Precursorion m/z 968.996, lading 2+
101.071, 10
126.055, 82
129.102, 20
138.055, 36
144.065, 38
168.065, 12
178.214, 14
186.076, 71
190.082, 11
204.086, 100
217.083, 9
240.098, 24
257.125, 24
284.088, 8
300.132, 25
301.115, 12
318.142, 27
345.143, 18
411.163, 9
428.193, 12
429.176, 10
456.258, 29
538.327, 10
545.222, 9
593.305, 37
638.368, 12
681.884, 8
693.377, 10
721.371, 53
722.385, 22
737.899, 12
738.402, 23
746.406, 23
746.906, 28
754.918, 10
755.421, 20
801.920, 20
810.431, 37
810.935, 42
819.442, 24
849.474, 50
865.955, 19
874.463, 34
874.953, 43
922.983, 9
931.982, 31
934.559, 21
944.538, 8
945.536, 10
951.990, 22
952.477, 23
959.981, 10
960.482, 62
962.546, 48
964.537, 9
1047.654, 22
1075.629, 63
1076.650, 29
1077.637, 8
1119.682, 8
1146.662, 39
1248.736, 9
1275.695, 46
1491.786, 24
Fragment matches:
190.082: y(2)
318.142: y(3)
456.258: b(4)
593.305: b(5)
721.371: b(6)
849.474: b(7)
962.546: b(8)
1075.629: b(9)
538.327: b(9)²⁺
1146.662: b(10)
1275.695: b(11)
638.368: b(11)²⁺
681.884: b(12)²⁺
1491.786: b(13)
746.406: b(13)²⁺
810.431: b(14)²⁺
874.463: b(15)²⁺
300.132: y(3)-H2O
301.115: y(3)-NH3
428.193: y(4)-H2O
429.176: y(4)-NH3
944.538: b(8)-H2O
945.536: b(8)-NH3
737.899: b(13)-NH3²⁺
801.920: b(14)-NH3²⁺
865.955: b(15)-NH3²⁺
922.983: b(16)-NH3²⁺
693.377: a(6)
934.559: a(8)
959.981: p-H2O²⁺
960.482: p-NH3²⁺
217.083: internal-ES
257.125: internal-QQ
345.143: internal-SEQ
101.071: imm(Q)
746.906: b(13)²⁺ M+1
810.935: b(14)²⁺ M+1
Putative IDs:
1. AIDRHQKLLAESEQQNG (prob. 99%)
Molecular formula: C80H133N27O29; Calculated mass: 1935.9763 Da; Backbone bonds with an ion: 12 of 16; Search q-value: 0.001; Protein's organism: Diaphorina citri; Order taken from the database: A1-R4, N16-G17

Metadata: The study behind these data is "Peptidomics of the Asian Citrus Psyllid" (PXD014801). Taxonomy: Diaphorina citri. The study develops methods to extract endogenous peptides from the Asian citrus psyllid, the insect vector of the bacteria causing Huanglongbing, and describes its native peptidome with a focus on candidate neuropeptides. Phenol, chloroform/methanol and TCA/acetone extraction methods were compared. Was there a digestion step? No, the peptides were measured without protease treatment. Mass spectrometer: Orbitrap Fusion Lumos.